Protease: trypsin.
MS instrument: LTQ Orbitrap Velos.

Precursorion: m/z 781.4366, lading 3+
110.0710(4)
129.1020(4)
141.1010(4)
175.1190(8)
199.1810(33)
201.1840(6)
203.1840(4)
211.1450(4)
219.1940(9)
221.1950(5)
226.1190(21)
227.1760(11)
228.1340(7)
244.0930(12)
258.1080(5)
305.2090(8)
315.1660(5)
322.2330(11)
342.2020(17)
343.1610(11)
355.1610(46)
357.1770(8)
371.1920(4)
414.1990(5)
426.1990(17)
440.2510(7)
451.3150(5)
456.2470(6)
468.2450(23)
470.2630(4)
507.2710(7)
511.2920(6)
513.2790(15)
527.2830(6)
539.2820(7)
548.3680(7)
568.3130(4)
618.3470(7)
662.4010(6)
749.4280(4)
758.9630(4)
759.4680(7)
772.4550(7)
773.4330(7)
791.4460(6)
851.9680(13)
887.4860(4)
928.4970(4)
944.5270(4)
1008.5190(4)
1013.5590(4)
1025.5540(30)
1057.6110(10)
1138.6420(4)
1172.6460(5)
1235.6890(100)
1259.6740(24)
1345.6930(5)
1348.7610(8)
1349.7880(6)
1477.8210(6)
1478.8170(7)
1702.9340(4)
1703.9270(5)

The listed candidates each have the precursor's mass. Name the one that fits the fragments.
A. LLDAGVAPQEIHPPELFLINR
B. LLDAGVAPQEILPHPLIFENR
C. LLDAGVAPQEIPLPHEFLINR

Candidate C. Matched b and y ion counts: 12 for A, 14 for B and 17 for C.

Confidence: 99%
Assignments:
ion	m/z
imm. H	110.07
y1	175.12
a2	199.18
IP internal	211.15
PQ internal	226.12
b2	227.18
IN internal	228.13
DAG internal	244.09
QE internal	258.11
b3	342.20
DAGV internal	343.16
PQE internal	355.16
LDAG internal	357.18
QEI internal	371.19
APQE internal	426.20
y7-17^2	456.25
PQEI internal	468.25
b5	470.26
y8^2	513.28
y10^2	618.35
y5	662.40
y6-18	773.43
y6	791.45
y14^2	851.97
y15^2	887.49
y7	928.50
y8-17	1008.52
y8	1025.55
y9	1138.64
y10	1235.69
y11	1348.76
y12	1477.82
y12 iso1	1478.82
y14	1702.93
y14 iso1	1703.93